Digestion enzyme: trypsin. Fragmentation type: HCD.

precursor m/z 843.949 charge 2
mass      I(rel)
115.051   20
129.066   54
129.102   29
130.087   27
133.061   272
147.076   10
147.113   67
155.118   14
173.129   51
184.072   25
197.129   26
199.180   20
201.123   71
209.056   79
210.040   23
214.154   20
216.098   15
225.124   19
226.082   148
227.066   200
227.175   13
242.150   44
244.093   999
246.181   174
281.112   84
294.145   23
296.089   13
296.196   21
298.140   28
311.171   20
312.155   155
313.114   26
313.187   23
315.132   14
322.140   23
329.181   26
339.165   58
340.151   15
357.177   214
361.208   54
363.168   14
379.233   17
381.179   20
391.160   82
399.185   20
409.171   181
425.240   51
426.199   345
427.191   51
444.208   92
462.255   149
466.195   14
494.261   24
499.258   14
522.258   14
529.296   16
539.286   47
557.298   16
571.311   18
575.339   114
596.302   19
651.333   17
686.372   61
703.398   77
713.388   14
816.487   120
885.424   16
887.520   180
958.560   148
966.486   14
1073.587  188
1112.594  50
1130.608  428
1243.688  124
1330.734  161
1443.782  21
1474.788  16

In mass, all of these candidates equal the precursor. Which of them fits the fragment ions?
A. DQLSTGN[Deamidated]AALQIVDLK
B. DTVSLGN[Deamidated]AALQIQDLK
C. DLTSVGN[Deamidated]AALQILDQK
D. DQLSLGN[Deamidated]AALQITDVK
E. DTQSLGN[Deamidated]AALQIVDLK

DQLSLGN[Deamidated]AALQITDVK, listed as D.

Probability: 99%
Matched peaks:
m/z 129.102: y1-H2O
m/z 130.087: y1-NH3
m/z 147.113: y1
m/z 173.129: int LS-CO
m/z 201.123: int LS
m/z 214.154: int QL-CO
m/z 216.098: a2
m/z 226.082: b2-H2O
m/z 227.066: b2-NH3
m/z 242.150: int QL
m/z 244.093: b2
m/z 246.181: y2
m/z 313.187: int ALQ
m/z 315.132: int GN[Deamidated]AA
m/z 329.181: a3
m/z 339.165: b3-H2O
m/z 340.151: b3-NH3
m/z 357.177: b3
m/z 361.208: y3
m/z 426.199: b4-H2O
m/z 444.208: b4
m/z 462.255: y4
m/z 529.296: a5
m/z 539.286: b5-H2O
m/z 557.298: b5
m/z 575.339: y5
m/z 596.302: b6-H2O
m/z 686.372: y6-NH3
m/z 703.398: y6
m/z 816.487: y7
m/z 887.520: y8
m/z 958.560: y9
m/z 966.486: b10-H2O
m/z 1073.587: y10
m/z 1112.594: y11-H2O
m/z 1130.608: y11
m/z 1243.688: y12
m/z 1330.734: y13